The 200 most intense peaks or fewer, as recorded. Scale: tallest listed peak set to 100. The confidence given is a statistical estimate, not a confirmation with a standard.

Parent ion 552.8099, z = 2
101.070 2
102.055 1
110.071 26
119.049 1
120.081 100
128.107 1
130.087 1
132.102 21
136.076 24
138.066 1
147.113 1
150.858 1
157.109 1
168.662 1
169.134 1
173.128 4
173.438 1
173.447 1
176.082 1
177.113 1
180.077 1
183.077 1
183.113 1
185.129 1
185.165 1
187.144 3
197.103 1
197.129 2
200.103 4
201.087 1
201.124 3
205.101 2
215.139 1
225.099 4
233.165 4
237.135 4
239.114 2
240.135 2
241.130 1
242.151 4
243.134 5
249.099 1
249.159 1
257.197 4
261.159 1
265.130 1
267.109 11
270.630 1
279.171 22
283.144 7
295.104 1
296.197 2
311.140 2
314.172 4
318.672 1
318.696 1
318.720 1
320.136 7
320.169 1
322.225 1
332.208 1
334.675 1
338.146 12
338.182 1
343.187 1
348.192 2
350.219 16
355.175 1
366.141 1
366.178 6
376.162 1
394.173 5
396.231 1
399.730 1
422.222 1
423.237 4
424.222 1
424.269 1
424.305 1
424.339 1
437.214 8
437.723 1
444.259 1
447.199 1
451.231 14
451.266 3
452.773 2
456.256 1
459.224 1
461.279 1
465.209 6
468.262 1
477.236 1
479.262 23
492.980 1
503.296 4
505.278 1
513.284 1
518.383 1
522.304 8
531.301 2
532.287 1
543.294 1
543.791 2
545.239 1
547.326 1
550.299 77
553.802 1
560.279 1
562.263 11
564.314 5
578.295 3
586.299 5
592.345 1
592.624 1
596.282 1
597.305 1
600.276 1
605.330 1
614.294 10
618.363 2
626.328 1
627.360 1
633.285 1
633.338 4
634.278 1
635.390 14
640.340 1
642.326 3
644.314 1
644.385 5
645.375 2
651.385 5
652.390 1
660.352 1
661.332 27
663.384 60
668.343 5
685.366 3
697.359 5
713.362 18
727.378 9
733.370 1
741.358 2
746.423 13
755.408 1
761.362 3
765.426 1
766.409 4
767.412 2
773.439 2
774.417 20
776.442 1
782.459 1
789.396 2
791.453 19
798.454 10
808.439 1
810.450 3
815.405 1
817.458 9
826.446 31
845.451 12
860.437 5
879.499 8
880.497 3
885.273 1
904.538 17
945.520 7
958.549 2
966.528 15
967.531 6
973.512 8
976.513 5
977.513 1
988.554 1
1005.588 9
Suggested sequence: IVHEALYFL (confident, 99%)
Mods: none; Formula: C55H81N11O13; Calculated mass: 1103.6015 Da; Precursor error: +3.4 ppm; Bonds covered: 6 of 8; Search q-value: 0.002; Source protein: Methylsterol monooxygenase 1 (MSMO1, Q15800); Observed mass: 1103.605 Da; Order not shown by the fragments: I1-H3
Fragment annotation:
- imm. E, 102.055
- imm. H, 110.071
- imm. F, 120.081
- y1, 132.102
- imm. Y, 136.076
- int(EA-H2O), 183.077
- int(AL), 185.129
- a2, 185.165
- int(EA), 201.087
- int(VH), 237.135
- int(HE-CO), 239.114
- b4++, 240.135
- int(HE-H2O), 249.099
- y2-H2O, 261.159
- int(HE), 267.109
- y2, 279.171
- int(YF-CO), 283.144
- int(YF), 311.140
- int(EAL), 314.172
- int(HEA-H2O), 320.136
- a3, 322.225
- b3-H2O, 332.208
- int(HEA), 338.146
- int(ALY), 348.192
- b3, 350.219
- int(VHE), 366.178
- y3-H2O, 424.222
- int(VHEA), 437.214
- y7-H2O++, 437.723
- int(HEAL), 451.231
- a4, 451.266
- int(EALY), 477.236
- b4, 479.262
- a5, 522.304
- b5-H2O, 532.287
- b5, 550.299
- a6, 635.390
- b6-H2O, 645.375
- b6, 663.384
- a7, 798.454
- b7-H2O, 808.439
- b7, 826.446
- a8, 945.520
- b8, 973.512

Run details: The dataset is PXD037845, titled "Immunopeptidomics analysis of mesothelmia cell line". Origin (species): Homo sapiens. The samples were not digested with a protease. The spectra were recorded on Orbitrap Fusion.